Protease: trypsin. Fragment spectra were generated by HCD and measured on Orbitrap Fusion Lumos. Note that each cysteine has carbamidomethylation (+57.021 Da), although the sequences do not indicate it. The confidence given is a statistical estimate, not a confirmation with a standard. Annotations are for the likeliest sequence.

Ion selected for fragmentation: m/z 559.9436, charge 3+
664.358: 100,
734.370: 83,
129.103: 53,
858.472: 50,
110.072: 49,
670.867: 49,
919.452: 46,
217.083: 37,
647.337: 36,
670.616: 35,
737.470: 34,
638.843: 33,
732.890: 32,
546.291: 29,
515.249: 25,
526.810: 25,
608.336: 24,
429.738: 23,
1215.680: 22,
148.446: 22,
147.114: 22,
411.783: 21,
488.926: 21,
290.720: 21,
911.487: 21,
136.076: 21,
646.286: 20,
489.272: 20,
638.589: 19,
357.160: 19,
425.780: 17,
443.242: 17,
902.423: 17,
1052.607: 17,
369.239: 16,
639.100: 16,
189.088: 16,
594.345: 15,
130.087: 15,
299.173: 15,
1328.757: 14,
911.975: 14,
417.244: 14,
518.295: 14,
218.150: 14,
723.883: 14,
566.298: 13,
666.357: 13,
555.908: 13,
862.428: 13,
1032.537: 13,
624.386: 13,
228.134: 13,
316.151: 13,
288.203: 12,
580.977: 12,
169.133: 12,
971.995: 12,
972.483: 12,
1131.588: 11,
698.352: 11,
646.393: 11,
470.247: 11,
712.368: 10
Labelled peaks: y2 288.203, y3 417.244, y4 546.291, y5 647.337, y6 734.370, y7 862.428, y8 919.452, y9 1032.537, b2 217.083, b3 316.151, b5 515.249, b6 646.286, y8-NH3 902.423, a2 189.088, int. VQA 299.173
Suggested sequence: SEVQAMLGQSTEELR
Confidence: 99%
Mods: none; Molecular formula: C68H116N20O27S; Error: +3.0 ppm; Cleavages seen: 11 of 14; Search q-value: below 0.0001; Observed mass: 1676.809 Da
Probable co-eluting peptide: LKRPIELSDYIHPVCLPDKQTAAK (5+), giving y1 147.114, y2 218.150, y5 518.295, y6 646.393, b6 737.470, y8 858.472, b9 1052.607, y10 1131.588, b10 1215.680, b11 1328.757